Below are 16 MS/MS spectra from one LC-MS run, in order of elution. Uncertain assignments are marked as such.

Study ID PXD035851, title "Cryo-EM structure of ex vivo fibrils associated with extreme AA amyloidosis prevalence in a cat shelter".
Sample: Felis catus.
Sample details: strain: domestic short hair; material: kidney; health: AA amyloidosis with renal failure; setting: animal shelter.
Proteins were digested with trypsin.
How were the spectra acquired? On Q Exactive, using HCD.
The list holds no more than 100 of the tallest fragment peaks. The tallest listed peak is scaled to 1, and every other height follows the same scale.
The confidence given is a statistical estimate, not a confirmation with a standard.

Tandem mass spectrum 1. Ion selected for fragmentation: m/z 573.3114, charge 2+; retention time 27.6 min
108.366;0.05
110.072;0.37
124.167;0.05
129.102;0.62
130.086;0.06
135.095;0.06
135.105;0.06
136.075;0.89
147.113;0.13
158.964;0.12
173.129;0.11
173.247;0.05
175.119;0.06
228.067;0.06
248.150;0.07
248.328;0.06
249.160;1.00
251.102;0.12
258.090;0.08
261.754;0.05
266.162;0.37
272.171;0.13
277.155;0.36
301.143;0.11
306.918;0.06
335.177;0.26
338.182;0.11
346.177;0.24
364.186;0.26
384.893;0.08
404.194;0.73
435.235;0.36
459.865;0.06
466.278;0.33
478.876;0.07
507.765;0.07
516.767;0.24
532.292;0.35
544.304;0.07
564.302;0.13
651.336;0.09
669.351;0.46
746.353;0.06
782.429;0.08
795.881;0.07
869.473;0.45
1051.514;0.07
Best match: LYSIHKPC[Carbamidomethyl]K (confidence 99%)
Molecular formula: C52H84N14O13S
Explained intensity: 83%
Bond coverage: 7 of 8
Species: Felis catus
Peak identities:
110.072 immonium H
129.102 y1-18
130.086 y1-17
136.075 immonium Y
147.113 y1
249.160 a2
251.102 internal YS
258.090 internal PC[Carbamidomethyl]
266.162 internal HK
277.155 b2
335.177 y5^2
338.182 internal SIH
346.177 b3-18
364.186 b3
404.194 y3
435.235 y7^2
466.278 internal SIHK
507.765 y8-18^2
516.767 y8^2
532.292 y4
564.302 precursor-18^2
669.351 y5
782.429 y6
869.473 y7

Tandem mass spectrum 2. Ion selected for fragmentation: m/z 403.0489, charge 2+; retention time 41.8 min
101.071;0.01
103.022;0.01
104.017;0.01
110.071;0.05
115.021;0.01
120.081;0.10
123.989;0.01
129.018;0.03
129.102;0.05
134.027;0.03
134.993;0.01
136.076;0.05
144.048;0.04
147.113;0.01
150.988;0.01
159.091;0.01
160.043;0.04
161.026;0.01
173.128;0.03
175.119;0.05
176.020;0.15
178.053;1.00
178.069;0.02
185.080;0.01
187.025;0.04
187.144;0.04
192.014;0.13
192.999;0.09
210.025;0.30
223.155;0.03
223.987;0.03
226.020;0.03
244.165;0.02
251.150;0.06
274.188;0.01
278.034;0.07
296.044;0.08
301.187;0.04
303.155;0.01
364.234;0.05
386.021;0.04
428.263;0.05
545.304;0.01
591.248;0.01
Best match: not identified

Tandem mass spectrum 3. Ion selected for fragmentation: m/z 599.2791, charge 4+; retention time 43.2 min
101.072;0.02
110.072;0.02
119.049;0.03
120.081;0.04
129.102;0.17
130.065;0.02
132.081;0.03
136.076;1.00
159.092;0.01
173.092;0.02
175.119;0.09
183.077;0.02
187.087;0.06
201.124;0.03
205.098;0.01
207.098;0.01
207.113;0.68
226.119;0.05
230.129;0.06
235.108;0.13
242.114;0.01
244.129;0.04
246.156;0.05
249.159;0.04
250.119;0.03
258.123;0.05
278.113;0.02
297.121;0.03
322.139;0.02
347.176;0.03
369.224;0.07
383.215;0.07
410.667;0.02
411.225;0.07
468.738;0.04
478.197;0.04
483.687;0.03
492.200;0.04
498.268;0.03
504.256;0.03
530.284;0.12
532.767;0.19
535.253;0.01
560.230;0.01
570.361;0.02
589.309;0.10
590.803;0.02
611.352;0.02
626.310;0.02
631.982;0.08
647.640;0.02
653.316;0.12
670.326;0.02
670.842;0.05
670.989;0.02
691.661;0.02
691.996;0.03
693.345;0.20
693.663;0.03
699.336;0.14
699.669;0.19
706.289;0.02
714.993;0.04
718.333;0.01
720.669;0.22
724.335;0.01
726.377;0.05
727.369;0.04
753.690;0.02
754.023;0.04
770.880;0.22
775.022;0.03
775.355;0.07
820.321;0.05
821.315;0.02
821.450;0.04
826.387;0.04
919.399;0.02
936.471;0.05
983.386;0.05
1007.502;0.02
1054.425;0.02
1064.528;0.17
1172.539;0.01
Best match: AYSDM[Oxidation]REANYIGADKYFHAR (confidence 98%)
Molecular formula: C105H152N30O33S
Explained intensity: 64%
Bond coverage: 15 of 19
Peak identities:
110.072 immonium H
120.081 immonium F
136.076 immonium Y
175.119 y1
207.113 a2
235.108 b2
244.129 internal DK
246.156 y2
250.119 internal NY-28
278.113 internal NY
322.139 b3
347.176 y5^2
383.215 y3
411.225 y6^2
468.738 y7^2
504.256 y8^2
530.284 y4
532.767 y9^2
589.309 y10^2
653.316 y16^3
670.842 y11^2
691.661 y17^3
691.996 y17^3+i
693.345 y5
720.669 y18^3
775.022 y19^3
775.355 y19^3+i
821.450 y6
936.471 y7
1007.502 y8
1054.425 b9
1064.528 y9

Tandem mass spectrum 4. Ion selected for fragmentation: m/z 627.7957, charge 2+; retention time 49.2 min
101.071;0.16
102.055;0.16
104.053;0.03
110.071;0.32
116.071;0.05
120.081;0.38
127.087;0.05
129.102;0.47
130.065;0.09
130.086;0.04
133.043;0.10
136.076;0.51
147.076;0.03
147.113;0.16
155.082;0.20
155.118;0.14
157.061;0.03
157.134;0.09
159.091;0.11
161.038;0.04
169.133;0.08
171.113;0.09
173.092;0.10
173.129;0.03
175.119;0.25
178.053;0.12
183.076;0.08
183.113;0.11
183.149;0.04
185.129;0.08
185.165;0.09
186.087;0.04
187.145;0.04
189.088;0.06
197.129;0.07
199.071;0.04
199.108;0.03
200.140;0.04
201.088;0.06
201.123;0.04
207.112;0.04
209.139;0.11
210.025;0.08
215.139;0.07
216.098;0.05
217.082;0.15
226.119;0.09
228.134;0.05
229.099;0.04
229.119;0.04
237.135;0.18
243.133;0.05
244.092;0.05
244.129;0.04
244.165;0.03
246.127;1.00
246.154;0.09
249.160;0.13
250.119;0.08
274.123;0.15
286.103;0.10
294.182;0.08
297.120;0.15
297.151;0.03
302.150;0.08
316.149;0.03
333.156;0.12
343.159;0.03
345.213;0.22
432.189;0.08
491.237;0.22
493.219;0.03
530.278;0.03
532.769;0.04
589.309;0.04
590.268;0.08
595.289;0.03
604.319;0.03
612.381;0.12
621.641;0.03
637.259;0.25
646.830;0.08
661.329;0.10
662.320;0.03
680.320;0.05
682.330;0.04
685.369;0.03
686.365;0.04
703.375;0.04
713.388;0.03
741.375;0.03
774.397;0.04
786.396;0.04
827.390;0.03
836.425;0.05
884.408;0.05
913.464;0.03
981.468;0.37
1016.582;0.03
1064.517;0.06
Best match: C[Carbamidomethyl]LPGFYGDPTK (confidence 99%)
Molecular formula: C57H83N13O17S
Explained intensity: 41%
Bond coverage: 6 of 10
Species: Felis catus
Peak identities:
120.081 immonium F
129.102 y1-18
130.086 y1-17
133.043 a1
136.076 immonium Y
147.113 y1
246.127 a2
274.123 b2
302.150 internal PGF
345.213 y3
491.237 y9^2
637.259 internal PGFYGD
662.320 y6-18
680.320 y6
827.390 y7
884.408 y8
981.468 y9

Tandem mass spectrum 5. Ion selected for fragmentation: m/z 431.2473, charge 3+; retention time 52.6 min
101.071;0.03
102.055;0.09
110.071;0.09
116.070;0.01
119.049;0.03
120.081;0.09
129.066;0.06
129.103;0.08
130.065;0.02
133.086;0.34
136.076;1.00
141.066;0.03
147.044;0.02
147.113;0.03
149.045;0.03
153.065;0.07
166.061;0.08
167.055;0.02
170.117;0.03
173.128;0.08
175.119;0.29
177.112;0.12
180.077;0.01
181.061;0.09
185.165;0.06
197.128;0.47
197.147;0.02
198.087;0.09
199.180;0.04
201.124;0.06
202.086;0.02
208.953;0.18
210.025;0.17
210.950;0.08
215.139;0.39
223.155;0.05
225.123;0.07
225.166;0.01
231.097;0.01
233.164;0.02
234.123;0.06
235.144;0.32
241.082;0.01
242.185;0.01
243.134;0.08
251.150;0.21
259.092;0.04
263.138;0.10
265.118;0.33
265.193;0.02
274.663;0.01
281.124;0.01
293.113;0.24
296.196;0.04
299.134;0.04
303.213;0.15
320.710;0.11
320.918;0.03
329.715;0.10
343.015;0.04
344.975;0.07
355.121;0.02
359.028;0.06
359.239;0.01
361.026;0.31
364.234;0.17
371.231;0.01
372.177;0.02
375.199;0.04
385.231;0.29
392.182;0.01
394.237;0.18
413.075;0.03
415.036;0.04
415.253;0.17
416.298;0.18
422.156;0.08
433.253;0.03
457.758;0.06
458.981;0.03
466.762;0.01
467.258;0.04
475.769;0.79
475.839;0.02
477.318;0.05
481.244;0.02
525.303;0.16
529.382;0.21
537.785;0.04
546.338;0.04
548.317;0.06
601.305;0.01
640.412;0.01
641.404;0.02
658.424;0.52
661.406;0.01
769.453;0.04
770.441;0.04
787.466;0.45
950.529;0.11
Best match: no reliable match

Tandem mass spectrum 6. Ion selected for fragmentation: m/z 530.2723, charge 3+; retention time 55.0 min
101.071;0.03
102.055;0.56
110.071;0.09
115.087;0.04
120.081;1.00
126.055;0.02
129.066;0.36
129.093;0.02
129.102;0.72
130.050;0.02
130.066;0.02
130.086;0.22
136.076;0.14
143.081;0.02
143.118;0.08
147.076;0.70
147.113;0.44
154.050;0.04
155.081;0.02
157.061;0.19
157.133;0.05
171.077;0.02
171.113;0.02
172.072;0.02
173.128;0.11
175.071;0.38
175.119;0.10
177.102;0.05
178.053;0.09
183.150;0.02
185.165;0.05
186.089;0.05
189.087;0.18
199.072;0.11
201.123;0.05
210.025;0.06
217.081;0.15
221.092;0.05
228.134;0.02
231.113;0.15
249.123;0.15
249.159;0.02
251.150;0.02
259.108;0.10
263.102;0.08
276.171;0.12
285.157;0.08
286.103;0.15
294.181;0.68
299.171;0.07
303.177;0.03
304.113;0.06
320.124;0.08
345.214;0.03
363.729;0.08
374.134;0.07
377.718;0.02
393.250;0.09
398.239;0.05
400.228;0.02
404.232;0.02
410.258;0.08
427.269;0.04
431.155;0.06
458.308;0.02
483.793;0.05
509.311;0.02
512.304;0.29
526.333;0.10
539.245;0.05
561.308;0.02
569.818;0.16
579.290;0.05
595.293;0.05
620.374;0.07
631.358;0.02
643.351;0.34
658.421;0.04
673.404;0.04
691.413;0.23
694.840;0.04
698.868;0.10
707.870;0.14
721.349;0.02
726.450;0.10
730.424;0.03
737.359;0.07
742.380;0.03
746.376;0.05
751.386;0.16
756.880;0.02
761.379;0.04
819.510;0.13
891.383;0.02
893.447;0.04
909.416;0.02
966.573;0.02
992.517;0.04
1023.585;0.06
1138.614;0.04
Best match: SLPPSDAALSAFEQR (confidence 90%)
Molecular formula: C69H109N19O24
Explained intensity: 20%
Bond coverage: 7 of 14
Species: Felis catus
Peak identities:
101.071 immonium Q
102.055 immonium E
120.081 immonium F
173.128 a2
175.119 y1
201.123 b2
303.177 y2
579.290 y4
694.840 y13^2
721.349 b8-18
737.359 y6
742.380 y14-18^2
751.386 y14^2
992.517 y9

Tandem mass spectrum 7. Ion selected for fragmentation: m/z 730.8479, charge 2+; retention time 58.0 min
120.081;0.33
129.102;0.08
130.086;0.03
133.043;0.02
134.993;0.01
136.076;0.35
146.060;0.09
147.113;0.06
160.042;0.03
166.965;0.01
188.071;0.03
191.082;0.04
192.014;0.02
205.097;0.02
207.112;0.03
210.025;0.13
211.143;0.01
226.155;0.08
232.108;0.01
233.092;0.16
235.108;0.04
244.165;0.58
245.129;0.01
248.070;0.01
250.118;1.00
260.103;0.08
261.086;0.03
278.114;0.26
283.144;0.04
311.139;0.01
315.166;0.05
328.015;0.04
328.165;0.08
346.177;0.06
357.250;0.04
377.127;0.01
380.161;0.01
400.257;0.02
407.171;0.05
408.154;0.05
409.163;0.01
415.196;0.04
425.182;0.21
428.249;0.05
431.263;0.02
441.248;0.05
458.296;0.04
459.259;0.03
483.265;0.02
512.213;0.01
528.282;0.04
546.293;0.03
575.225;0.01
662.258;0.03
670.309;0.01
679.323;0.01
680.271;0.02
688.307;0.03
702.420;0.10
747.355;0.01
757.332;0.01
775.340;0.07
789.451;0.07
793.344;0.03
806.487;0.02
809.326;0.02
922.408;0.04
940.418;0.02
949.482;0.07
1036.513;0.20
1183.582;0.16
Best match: NYFSC[Carbamidomethyl]SPFTIPK (confidence 99%)
Molecular formula: C68H97N15O19S
Explained intensity: 77%
Bond coverage: 9 of 11
Species: Felis catus
Peak identities:
120.081 immonium F
129.102 y1-18
130.086 y1-17
133.043 immonium C(cam)
136.076 immonium Y
147.113 y1
207.112 internal FS-28
211.143 internal IP
226.155 y2-18
235.108 internal FS
244.165 y2
245.129 internal PF
248.070 internal SC[Carbamidomethyl]
250.118 a2
260.103 b2-18
261.086 b2-17
278.114 b2
283.144 internal YF-28
311.139 internal YF
328.165 internal PFT-18
346.177 internal PFT
357.250 y3
407.171 b3-18
408.154 b3-17
425.182 b3
458.296 y4
459.259 internal PFTI
512.213 b4
702.420 y6
789.451 y7
949.482 y8
1036.513 y9
1183.582 y10

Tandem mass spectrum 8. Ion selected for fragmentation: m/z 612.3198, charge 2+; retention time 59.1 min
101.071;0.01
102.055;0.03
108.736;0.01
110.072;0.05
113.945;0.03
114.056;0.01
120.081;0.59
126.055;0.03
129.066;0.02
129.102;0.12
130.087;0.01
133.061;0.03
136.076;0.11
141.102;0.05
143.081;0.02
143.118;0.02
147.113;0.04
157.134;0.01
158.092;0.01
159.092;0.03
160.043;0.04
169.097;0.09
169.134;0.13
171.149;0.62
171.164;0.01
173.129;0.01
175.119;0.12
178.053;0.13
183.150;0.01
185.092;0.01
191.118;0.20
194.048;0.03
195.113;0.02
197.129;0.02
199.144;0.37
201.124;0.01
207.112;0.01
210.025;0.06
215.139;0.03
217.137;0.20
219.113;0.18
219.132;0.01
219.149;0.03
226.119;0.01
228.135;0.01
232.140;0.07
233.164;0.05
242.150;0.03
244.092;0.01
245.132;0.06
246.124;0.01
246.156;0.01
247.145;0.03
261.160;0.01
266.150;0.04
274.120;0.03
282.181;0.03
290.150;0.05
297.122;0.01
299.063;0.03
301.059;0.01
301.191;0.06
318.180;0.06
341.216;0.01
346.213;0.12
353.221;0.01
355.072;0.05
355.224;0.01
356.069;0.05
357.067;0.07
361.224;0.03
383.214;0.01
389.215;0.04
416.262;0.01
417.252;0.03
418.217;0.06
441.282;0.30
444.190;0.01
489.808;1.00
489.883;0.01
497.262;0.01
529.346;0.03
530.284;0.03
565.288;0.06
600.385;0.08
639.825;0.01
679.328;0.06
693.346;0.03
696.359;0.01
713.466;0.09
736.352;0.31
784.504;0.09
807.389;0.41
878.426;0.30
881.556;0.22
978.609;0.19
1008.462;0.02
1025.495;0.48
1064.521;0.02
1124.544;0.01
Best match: VVFAAGNFWGR (confidence 99%)
Molecular formula: C59H82N16O13
Explained intensity: 50%
Bond coverage: 9 of 10
Species: Felis catus
Peak identities:
101.071 internal AG-28
120.081 immonium F
129.066 internal AG
143.081 internal AA
158.092 y1-17
159.092 immonium W
171.149 a2
175.119 y1
191.118 internal FA-28
199.144 b2
219.113 internal FA
219.149 internal VF-28
232.140 y2
247.145 internal VF
290.150 internal FAA
318.180 internal VFA
346.213 b3
389.215 internal VFAA
417.252 b4
418.217 y3
565.288 y4
679.328 y5
736.352 y6
807.389 y7
878.426 y8
1008.462 y9-17
1025.495 y9

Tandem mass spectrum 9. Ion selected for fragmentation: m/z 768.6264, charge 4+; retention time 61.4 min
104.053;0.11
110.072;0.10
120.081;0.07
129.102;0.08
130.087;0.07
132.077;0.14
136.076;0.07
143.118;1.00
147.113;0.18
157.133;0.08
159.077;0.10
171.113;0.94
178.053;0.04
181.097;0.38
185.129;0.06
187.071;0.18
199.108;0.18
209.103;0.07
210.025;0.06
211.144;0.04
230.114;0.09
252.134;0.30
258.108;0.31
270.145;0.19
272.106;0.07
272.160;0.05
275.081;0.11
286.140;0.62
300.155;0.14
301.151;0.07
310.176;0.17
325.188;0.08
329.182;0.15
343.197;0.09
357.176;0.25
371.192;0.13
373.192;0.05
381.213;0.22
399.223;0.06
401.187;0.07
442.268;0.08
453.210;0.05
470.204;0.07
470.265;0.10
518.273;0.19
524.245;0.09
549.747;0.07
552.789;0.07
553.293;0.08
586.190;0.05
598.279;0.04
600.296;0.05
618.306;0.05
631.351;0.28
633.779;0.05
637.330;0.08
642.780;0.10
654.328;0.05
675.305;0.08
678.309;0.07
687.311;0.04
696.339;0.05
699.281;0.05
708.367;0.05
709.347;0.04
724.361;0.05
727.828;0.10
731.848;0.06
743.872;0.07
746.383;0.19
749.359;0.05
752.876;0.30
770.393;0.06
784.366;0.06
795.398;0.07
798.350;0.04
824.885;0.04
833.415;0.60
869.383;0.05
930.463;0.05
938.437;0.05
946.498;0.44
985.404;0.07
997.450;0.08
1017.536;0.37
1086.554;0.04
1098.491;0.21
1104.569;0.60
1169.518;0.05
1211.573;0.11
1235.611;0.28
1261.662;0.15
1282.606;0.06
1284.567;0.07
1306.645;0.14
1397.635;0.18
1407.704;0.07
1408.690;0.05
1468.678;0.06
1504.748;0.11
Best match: VADALTQAVAHM[Oxidation]DDLPTAMSALSDLHAYK (confidence 98%)
Molecular formula: C132H211N35O45S2
Explained intensity: 77%
Bond coverage: 19 of 28
Peak identities:
104.053 immonium M
110.072 immonium H
129.102 y1-18
130.087 y1-17
136.076 immonium Y
143.118 a2
147.113 y1
157.133 internal AL-28
159.077 internal SA
171.113 b2
181.097 internal PT-18
185.129 internal AL
187.071 internal AD
199.108 internal PT
209.103 internal AH
211.144 internal LP
230.114 internal TQ
252.134 internal PTA-18
258.108 internal ADA
270.145 internal PTA
272.160 internal SAL
286.140 b3
300.155 internal DAL
301.151 internal TQA
310.176 y2
325.188 internal LTQ-18
329.182 a4
343.197 internal LTQ
357.176 b4
371.192 internal ADAL
381.213 y3
401.187 internal PTAM
442.268 a5
453.210 internal SDLH
470.265 b5
518.273 y4
552.789 y10^2
553.293 b6-18
618.306 y11^2
631.351 y5
727.828 b14^2
743.872 y14-18^2
746.383 y6
752.876 y14^2
833.415 y7
946.498 y8
1017.536 y9
1086.554 y10-18
1104.569 y10
1235.611 y11
1306.645 y12
1407.704 y13
1504.748 y14

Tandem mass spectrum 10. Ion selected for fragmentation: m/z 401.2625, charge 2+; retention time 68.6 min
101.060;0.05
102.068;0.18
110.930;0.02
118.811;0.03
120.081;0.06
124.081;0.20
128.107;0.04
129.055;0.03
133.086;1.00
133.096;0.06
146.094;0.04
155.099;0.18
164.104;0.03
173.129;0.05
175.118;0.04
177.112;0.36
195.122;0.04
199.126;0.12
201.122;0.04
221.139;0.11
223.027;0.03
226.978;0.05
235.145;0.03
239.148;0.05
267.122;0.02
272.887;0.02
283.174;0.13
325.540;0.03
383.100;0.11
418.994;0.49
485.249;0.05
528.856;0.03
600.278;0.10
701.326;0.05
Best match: unidentified

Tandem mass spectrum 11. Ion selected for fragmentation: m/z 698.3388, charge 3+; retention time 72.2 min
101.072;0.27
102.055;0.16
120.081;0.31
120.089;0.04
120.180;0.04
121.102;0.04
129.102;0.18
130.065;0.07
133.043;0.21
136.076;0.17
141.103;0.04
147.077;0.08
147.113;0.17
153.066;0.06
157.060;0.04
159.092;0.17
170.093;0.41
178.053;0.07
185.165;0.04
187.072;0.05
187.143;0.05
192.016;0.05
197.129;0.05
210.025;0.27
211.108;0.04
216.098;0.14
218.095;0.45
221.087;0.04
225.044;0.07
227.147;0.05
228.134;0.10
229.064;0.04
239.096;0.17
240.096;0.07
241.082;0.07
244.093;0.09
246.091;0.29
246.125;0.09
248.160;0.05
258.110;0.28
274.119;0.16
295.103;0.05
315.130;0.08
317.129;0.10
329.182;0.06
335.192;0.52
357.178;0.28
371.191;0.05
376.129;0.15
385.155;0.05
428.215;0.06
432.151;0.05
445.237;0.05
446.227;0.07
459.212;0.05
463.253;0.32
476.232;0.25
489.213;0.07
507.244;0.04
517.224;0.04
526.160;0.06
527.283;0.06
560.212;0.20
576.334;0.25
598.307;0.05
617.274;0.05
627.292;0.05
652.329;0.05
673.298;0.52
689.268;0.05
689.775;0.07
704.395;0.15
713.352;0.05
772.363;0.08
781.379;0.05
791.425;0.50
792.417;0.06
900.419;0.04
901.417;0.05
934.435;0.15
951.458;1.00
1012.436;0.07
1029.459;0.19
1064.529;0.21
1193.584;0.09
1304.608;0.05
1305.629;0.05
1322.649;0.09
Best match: NMADQIVQEIC[Carbamidomethyl]SQIQSTK (confidence 99%)
Molecular formula: C85H145N25O32S2
Explained intensity: 71%
Bond coverage: 16 of 17
Species: Felis catus
Peak identities:
101.072 immonium Q
102.055 immonium E
129.102 y1-18
133.043 immonium C(cam)
147.113 y1
159.092 y3-18^2
187.072 internal AD
216.098 internal SQ
218.095 a2
228.134 internal VQ
229.064 b2-17
240.096 internal QE-18
244.093 internal DQ
246.091 b2
248.160 y2
258.110 internal QE
315.130 internal ADQ
317.129 b3
329.182 internal SQI
335.192 y3
357.178 internal DQI
371.191 internal QEI
376.129 internal C[Carbamidomethyl]SQ
428.215 internal ADQI
432.151 b4
445.237 y4-18
446.227 y4-17
463.253 y4
476.232 y8^2
489.213 internal IC[Carbamidomethyl]SQ
560.212 b5
576.334 y5
652.329 y11-18^2
673.298 b6
704.395 y6
772.363 b7
791.425 y7
900.419 b8
901.417 b8+i
934.435 y8-17
951.458 y8
1012.436 b9-17
1029.459 b9
1064.529 y9
1193.584 y10
1304.608 y11-17

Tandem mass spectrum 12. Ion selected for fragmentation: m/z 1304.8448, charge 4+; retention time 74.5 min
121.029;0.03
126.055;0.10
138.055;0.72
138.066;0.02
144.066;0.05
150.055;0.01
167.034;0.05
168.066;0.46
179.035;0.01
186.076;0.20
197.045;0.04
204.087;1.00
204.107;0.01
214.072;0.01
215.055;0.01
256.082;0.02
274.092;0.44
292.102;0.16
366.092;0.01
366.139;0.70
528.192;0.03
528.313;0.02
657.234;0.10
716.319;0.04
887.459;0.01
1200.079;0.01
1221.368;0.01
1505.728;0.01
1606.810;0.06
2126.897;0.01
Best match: no reliable match

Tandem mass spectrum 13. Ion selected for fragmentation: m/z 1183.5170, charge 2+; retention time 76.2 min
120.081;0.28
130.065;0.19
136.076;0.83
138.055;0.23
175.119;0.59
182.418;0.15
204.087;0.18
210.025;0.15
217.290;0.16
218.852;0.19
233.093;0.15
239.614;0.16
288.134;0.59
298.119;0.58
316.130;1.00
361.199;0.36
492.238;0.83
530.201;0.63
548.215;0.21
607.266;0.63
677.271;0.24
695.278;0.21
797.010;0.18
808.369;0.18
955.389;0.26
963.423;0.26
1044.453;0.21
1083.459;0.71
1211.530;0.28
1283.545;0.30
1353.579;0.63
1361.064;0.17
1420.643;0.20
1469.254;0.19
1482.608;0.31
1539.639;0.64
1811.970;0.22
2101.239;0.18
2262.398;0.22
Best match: not identified

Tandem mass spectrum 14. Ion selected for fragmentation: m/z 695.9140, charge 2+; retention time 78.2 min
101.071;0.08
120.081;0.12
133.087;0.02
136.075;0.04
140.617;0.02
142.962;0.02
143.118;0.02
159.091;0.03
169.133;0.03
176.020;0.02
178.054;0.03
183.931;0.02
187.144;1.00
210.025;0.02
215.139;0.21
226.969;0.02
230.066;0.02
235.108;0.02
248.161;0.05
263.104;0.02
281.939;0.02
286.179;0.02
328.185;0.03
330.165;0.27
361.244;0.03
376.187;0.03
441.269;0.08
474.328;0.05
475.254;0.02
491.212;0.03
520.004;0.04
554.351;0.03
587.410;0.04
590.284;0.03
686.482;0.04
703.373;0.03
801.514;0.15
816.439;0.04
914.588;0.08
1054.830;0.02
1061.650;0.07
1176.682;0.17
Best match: TLDFIDVLLLTK (confidence 99%)
Molecular formula: C66H111N13O19
Explained intensity: 80%
Bond coverage: 9 of 11
Species: Felis catus
Peak identities:
120.081 immonium F
187.144 a2
215.139 b2
235.108 internal DF-28
248.161 y2
263.104 internal DF
328.185 internal IDV
330.165 b3
361.244 y3
376.187 internal LDF
441.269 internal IDVL
474.328 y4
475.254 internal FIDV
491.212 internal DFID
587.410 y5
686.482 y6
801.514 y7
914.588 y8
1061.650 y9
1176.682 y10

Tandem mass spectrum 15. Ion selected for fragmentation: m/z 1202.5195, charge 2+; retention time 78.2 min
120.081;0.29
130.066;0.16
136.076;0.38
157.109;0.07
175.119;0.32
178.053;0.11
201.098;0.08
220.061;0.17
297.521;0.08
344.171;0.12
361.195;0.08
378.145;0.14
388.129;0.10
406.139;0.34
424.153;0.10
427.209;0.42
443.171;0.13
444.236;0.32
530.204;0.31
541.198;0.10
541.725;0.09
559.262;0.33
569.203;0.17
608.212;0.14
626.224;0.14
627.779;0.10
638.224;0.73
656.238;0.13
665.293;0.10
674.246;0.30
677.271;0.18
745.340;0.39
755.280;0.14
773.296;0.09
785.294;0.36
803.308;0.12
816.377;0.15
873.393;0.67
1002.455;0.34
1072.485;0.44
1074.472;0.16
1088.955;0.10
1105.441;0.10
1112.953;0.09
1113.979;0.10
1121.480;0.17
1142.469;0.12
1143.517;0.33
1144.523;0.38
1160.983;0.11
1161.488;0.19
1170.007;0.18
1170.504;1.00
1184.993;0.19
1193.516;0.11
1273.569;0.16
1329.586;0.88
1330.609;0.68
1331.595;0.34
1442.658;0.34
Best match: no reliable match

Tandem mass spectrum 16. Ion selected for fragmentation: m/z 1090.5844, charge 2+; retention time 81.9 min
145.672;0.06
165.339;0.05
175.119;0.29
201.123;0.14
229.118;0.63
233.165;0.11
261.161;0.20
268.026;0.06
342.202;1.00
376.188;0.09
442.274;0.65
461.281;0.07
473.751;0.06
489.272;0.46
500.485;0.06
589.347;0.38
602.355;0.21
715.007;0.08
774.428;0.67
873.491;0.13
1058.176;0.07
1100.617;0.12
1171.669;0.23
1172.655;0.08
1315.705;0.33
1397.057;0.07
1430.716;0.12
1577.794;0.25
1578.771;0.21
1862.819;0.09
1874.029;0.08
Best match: unknown